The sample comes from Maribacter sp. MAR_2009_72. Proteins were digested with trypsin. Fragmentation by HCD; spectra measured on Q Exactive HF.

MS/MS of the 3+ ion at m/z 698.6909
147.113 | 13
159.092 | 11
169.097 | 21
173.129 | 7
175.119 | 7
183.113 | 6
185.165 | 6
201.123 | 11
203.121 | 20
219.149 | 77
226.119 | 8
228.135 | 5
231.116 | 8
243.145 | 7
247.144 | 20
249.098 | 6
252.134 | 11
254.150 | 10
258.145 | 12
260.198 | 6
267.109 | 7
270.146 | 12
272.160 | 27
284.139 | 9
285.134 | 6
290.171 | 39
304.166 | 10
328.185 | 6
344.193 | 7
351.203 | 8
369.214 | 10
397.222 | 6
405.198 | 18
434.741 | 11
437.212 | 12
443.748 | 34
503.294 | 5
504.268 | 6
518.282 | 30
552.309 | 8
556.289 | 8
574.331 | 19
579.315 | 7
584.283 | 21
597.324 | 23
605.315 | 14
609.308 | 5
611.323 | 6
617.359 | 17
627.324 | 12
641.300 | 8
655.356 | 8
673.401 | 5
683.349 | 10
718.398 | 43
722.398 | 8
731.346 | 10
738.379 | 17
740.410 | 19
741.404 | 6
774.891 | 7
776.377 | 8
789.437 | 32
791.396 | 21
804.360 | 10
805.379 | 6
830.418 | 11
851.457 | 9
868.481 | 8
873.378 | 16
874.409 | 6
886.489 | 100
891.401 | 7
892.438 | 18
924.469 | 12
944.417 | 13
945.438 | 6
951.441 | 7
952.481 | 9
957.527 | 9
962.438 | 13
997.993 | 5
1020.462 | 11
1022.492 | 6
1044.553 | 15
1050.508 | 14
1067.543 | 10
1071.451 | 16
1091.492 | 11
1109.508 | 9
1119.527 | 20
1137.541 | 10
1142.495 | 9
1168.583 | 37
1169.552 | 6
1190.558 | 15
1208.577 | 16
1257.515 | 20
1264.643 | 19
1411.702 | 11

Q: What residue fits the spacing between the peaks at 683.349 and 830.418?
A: A difference of 147.069 is observed; it matches phenylalanine (F), residue mass 147.068.

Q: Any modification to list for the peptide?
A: Yes, modified as follows: methylation on E18.

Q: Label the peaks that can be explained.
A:
ion	m/z
y1	147.113
int(AP)	169.097
int(TV-CO)	173.129
int(TV-H2O)	183.113
int(TV)	201.123
a2	219.149
b2	247.144
int(EH-H2O)	249.098
int(PAT-H2O)	252.134
int(EH)	267.109
int(PAT)	270.146
y2-H2O	272.160
int(HF)	285.134
y2	290.171
b3	304.166
int(VLD)	328.185
int(PATV)	369.214
y3	405.198
y8-H2O^2	434.741
int(GLEH)	437.212
y8^2	443.748
y4	518.282
int(PATVLD)	597.324
y5	617.359
a6	655.356
b6	683.349
y6	718.398
y14^2	774.891
y7	789.437
b7	830.418
y8-H2O	868.481
y8	886.489
y17^2	924.469
y9	957.527
y18^2	997.993
y10	1044.553
b9	1050.508
b10-H2O	1119.527
b10	1137.541
b11-H2O	1190.558
b11	1208.577
y12	1264.643
y13	1411.702

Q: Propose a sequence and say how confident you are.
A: VFGLEHFGYSAPATVLDE[+14.0157]K (fairly confident)

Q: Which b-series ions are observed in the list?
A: b2, b3, b6, b7, b9, b10 and b11.

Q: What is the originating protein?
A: Transketolase (SAMN05192545_0887, A0ABY0U8A1, Maribacter dokdonensis), residues 641 to 659; number of other genes with the same peptide: 2.